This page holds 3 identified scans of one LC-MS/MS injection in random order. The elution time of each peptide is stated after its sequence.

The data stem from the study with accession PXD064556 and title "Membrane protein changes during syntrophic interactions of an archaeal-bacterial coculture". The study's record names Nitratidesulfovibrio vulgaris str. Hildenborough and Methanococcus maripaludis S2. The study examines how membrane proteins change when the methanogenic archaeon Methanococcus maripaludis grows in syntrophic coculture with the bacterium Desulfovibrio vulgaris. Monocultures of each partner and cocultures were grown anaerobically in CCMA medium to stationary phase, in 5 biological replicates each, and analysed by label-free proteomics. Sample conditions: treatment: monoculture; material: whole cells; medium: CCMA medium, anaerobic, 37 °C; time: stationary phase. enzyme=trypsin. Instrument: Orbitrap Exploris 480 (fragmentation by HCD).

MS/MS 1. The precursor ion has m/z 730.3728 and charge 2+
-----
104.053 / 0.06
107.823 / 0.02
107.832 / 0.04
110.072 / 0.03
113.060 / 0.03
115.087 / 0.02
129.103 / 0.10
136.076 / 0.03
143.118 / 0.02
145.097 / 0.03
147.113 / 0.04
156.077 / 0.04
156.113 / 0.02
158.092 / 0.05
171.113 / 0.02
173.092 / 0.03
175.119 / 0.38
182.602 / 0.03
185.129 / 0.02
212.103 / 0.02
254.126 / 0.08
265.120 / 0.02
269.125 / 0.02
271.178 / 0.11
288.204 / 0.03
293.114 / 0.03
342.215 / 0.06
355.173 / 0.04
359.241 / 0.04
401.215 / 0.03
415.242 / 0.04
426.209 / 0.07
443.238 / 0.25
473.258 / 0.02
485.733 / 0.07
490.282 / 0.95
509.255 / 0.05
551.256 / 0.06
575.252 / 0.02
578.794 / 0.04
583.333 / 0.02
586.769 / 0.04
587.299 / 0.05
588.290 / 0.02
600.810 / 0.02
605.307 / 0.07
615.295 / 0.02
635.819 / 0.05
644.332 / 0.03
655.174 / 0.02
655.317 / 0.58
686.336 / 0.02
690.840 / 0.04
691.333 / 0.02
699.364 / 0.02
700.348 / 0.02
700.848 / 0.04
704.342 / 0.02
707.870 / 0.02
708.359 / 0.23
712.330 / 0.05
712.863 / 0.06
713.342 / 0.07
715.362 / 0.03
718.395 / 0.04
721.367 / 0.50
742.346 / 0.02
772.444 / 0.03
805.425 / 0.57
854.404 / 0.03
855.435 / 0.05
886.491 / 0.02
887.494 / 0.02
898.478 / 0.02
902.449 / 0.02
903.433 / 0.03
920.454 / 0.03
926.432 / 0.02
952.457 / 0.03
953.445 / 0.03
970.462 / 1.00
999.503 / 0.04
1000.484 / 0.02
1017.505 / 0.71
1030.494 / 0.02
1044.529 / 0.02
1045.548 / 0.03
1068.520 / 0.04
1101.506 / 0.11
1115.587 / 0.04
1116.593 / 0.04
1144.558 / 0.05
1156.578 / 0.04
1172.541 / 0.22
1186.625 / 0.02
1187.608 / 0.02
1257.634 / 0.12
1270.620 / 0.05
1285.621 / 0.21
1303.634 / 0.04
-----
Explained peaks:
ion	m/z
y1 +R	175.119
y2 +L	288.204
y3 +A	359.241
y4 +M	490.282
y5 +D	605.307
y6 +I	718.395
y7 +S	805.425
y8 +D	920.454
y9 +P	1017.505
y9²⁺	509.255
y11²⁺ +NR	644.332
b2 +AT	173.092
b4 +NR	443.238
b6 +PD	655.317
b7 +S	742.346
b8 +I	855.435
b9 +D	970.462
b9²⁺	485.733
b10 +M	1101.506
b10²⁺	551.256
b11 +A	1172.541
b11²⁺	586.769
b12 +L	1285.621
y1-NH3	158.092
y2-NH3	271.178
y3-NH3	342.215
y4-NH3	473.258
y5-NH3	588.290
y8-H2O	902.449
y8-NH3	903.433
y9-H2O	999.503
y9-NH3	1000.484
y10-NH3	1156.578
y10-NH3²⁺	578.794
y11-NH3	1270.620
y11-NH3²⁺	635.819
y12-NH3²⁺	686.336
b3-H2O	269.125
b4-NH3	426.209
b9-H2O	952.457
b9-NH3	953.445
a2	145.097
a4	415.242
a12	1257.634
parent-H2O²⁺	721.367
AL internal	185.129
imm M	104.053
Putative IDs: {"ATNRPDSIDMALR": "very high"}
Eluted at 20.0 min

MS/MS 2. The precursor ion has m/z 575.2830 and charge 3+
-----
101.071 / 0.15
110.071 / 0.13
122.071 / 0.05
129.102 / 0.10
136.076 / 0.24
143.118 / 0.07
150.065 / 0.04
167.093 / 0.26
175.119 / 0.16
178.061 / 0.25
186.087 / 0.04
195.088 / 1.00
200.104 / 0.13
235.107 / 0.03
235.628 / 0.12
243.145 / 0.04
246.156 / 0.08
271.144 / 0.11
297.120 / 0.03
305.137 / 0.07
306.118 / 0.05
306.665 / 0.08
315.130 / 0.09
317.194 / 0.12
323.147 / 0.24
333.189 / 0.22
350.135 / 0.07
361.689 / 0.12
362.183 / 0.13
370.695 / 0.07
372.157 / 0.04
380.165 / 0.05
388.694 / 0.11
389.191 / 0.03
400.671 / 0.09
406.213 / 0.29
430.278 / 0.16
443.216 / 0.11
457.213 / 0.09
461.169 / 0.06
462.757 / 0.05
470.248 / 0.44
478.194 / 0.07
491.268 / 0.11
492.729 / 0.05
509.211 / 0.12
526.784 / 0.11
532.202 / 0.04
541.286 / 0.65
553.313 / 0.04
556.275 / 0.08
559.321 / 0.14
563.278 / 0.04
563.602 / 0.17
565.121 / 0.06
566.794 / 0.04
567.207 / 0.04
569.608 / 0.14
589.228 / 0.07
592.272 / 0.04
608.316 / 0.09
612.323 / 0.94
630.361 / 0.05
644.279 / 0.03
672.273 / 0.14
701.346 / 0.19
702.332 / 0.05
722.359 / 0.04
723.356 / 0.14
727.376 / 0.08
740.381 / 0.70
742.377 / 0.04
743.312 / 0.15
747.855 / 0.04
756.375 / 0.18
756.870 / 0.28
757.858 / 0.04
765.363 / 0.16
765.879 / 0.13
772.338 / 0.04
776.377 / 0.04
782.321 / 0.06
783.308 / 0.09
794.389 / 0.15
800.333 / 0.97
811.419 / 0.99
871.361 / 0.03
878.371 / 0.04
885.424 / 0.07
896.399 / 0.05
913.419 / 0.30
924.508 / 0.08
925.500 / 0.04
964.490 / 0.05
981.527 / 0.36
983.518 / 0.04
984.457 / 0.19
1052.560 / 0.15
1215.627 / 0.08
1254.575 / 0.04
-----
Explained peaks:
ion	m/z
y1 +R	175.119
y2 +A	246.156
y3 +S	333.189
y4 +H	470.248
y4²⁺	235.628
y5 +A	541.286
y5²⁺	271.144
y6 +A	612.323
y6²⁺	306.665
y7 +Q	740.381
y7²⁺	370.695
y8 +A	811.419
y8²⁺	406.213
y9 +I	924.508
y9²⁺	462.757
y10 +G	981.527
y10²⁺	491.268
y11 +A	1052.560
y11²⁺	526.784
y12 +Y	1215.627
y12²⁺	608.316
y14²⁺ +GE	701.346
y16³⁺ +HQ	556.275
b2 +GH	195.088
b3 +Q	323.147
b4 +G	380.165
b5 +E	509.211
b6 +Y	672.273
b7 +A	743.312
b7²⁺	372.157
b8 +G	800.333
b8²⁺	400.671
b9 +I	913.419
b9²⁺	457.213
b10 +A	984.457
b10²⁺	492.729
y7-NH3	723.356
y7-H2O²⁺	361.689
y7-NH3²⁺	362.183
y8-NH3	794.389
y10-NH3	964.490
y15-H2O²⁺	756.375
y15-NH3²⁺	756.870
b3-H2O	305.137
b3-NH3	306.118
b8-H2O	782.321
b8-NH3	783.308
b9-NH3	896.399
a2	167.093
a6	644.279
a8	772.338
a9	885.424
parent-NH3³⁺	569.608
QG internal	186.087
AQ internal	200.104
YA internal	235.107
QGE-H2O internal	297.120
QGE internal	315.130
GEY internal	350.135
QGEY internal	478.194
imm Q	101.071
imm H	110.071
imm Y	136.076
Putative IDs: {"GHQGEYAGIAQAAHSAR": "very high"}
Eluted at 12.9 min

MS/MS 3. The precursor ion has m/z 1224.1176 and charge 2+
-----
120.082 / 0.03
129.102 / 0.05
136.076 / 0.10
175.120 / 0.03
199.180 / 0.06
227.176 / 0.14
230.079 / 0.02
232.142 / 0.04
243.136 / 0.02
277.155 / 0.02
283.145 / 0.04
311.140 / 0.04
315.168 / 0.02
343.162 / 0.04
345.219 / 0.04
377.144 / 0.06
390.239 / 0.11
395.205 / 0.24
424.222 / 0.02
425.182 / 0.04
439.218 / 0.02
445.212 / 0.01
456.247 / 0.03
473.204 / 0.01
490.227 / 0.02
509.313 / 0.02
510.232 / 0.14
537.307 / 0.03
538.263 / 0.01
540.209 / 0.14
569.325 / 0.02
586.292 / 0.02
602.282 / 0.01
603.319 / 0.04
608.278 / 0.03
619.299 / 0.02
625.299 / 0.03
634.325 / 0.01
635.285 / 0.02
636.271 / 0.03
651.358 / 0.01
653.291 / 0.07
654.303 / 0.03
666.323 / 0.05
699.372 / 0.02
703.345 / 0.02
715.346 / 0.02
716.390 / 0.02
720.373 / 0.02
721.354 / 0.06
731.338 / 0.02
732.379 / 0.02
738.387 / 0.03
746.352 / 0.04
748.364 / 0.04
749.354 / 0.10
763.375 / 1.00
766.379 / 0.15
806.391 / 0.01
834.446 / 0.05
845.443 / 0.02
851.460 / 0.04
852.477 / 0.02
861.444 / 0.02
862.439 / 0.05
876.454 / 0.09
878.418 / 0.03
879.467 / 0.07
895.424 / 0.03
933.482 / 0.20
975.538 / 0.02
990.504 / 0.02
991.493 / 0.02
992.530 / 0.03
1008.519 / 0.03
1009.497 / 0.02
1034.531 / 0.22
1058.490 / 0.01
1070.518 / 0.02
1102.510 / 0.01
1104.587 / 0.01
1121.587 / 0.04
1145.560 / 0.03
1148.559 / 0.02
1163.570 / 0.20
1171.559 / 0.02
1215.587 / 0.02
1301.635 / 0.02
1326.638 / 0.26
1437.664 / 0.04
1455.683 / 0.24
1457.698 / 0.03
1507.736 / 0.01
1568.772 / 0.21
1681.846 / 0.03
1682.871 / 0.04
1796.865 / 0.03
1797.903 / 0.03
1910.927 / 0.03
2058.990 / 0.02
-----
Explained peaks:
ion	m/z
y1 +R	175.120
y2 +G	232.142
y3 +Y	395.205
y4 +D	510.232
y6 +GV	666.323
y7 +P	763.375
y8 +L	876.454
y9 +G	933.482
y10 +T	1034.531
y11 +E	1163.570
y12 +Y	1326.638
y13 +E	1455.683
y14 +L	1568.772
y15 +I	1681.846
y16 +D	1796.865
y17 +N	1910.927
b2 +IL	227.176
b3 +Y	390.239
b4 +F	537.307
b5 +N	651.358
b6 +D	766.379
b7 +I	879.467
b9 +LE	1121.587
y7-NH3	746.352
y11-H2O	1145.560
y13-H2O	1437.664
y19-NH3²⁺	1102.510
b5-NH3	634.325
b6-H2O	748.364
b6-NH3	749.354
b7-H2O	861.444
b7-NH3	862.439
a2	199.180
a4	509.313
a6	738.387
parent-NH3²⁺	1215.587
ND internal	230.079
LE internal	243.136
LY internal	277.155
YF-CO internal	283.145
YF internal	311.140
NDI internal	343.162
FND internal	377.144
LYF internal	424.222
YFN internal	425.182
NDIL internal	456.247
FNDI internal	490.227
YFND internal	540.209
imm F	120.082
imm Y	136.076
Putative IDs: {"ILYFNDILEYETGLPGVDYGR": "very high"}
Eluted at 49.5 min